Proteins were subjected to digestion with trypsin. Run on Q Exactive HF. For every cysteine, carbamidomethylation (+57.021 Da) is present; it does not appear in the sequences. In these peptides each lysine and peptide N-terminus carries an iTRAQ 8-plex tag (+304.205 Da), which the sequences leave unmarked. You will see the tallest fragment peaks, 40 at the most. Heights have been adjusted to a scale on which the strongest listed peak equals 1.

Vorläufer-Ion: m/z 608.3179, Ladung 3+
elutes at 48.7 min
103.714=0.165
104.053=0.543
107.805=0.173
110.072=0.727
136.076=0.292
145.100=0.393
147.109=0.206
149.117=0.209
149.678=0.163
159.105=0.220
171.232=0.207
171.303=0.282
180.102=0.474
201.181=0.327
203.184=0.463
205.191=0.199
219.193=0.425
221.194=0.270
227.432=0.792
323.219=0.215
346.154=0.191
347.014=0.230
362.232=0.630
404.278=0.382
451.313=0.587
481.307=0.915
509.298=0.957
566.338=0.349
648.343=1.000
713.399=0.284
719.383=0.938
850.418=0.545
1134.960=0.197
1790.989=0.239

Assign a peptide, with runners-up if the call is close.
VEDAMLM(ox)FDK (confidence 0.99)

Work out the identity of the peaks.
451.313 y1
566.338 y2
713.399 y3
404.278 b1
648.343 b3
719.383 b4
850.418 b5
104.053 imm. M

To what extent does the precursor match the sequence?
A theoretical m/z of 608.3228 puts the error at -8.1 ppm.